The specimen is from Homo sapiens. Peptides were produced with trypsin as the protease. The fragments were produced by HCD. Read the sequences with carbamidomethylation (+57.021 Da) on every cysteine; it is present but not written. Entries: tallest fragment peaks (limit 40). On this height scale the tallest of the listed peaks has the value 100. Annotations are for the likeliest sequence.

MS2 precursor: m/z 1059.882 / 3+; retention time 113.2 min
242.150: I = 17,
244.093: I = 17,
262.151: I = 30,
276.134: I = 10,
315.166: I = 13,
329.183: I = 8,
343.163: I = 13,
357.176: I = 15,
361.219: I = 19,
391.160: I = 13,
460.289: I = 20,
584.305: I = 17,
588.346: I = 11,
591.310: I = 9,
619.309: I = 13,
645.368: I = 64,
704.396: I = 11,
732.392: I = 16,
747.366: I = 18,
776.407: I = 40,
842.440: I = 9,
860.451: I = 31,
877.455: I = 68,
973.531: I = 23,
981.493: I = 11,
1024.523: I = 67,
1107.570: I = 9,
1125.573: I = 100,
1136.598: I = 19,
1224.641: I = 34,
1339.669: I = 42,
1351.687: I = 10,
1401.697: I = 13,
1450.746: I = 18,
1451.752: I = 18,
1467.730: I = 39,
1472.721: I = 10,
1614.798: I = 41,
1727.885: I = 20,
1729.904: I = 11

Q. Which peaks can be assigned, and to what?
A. b2 at 242.15, internal QD at 244.09, y2 at 262.15, internal FQ at 276.13, internal SQV at 315.17, a3 at 329.18, internal QDV at 343.16, b3 at 357.18, y3 at 361.22, internal FQD at 391.16, y4 at 460.29, b6 at 584.31, y5 at 588.35, y6 at 645.37, b7 at 747.37, y7 at 776.41, b8-H2O at 842.44, b8 at 860.45, y8 at 877.46, b9 at 973.53, y9 at 1024.52, y10-H2O at 1107.57, y10 at 1125.57, b10 at 1136.60, y11 at 1224.64, y12 at 1339.67, b12 at 1351.69, b13 at 1450.75, b13 iso1 at 1451.75, y13 at 1467.73, y14 at 1614.80, y15 at 1727.89

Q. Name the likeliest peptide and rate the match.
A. IQDAGVYLLYSQVLFQDVTFTMGQVVSR
Confidence: 99%

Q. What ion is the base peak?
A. The peak at m/z 1125.573 is y10: the last 10 residues (TFTMGQVVSR), charge 1+.

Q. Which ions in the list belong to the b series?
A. b2, b3, b6, b7, b8, b9, b10, b12 and b13.